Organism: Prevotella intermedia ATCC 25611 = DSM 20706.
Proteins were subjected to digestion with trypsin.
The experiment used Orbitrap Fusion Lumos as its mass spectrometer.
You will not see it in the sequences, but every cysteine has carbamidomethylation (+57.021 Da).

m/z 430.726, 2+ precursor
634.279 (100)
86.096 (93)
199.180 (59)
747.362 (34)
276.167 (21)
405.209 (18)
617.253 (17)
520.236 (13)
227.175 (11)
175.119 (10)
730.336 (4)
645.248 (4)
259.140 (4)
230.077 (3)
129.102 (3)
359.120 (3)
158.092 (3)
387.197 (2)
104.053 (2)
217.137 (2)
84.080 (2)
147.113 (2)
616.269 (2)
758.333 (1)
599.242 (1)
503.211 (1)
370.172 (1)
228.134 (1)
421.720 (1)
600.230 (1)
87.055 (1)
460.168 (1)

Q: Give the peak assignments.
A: 175.119 -> y1 +R | 276.167 -> y2 +T | 405.209 -> y3 +E | 520.236 -> y4 +D | 634.279 -> y5 +N | 747.362 -> y6 +L | 227.175 -> b2 +LL | 158.092 -> y1-NH3 | 259.140 -> y2-NH3 | 387.197 -> y3-H2O | 503.211 -> y4-NH3 | 616.269 -> y5-H2O | 617.253 -> y5-NH3 | 730.336 -> y6-NH3 | 199.180 -> a2 | 421.720 -> p-H2O²⁺ | 228.134 -> int LN | 230.077 -> int ND | 359.120 -> int NDE | 460.168 -> int NDET | 86.096 -> L/I immonium | 87.055 -> N immonium

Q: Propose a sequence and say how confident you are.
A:
1) LLNDETR (confidence 99%)

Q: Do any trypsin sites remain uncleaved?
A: No site was missed.